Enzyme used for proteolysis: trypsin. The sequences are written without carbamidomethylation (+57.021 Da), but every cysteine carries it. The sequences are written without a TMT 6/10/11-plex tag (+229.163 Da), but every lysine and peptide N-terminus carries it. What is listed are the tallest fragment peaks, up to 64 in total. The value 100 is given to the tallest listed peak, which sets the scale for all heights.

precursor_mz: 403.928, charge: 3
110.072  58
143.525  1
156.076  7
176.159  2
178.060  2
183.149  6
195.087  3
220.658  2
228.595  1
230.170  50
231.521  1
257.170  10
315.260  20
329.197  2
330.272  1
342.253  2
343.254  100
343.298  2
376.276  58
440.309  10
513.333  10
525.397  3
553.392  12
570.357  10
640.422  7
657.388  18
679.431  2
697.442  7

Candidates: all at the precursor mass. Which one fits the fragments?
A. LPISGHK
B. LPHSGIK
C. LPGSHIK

Candidate A, LPISGHK.

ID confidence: high
Matched peaks: 343.254 b1+ | 110.072 imm H | 376.276 y1+ | 230.170 intact tag | 315.260 a1+ | 657.388 y4+ | 553.392 b3+ | 440.309 b2+ | 513.333 y2+ | 570.357 y3+ | 257.170 y2++ | 640.422 b4+ | 697.442 b5+ | 195.087 int(GH) | 525.397 a3+ | 329.197 y4++ | 679.431 b5-H2O+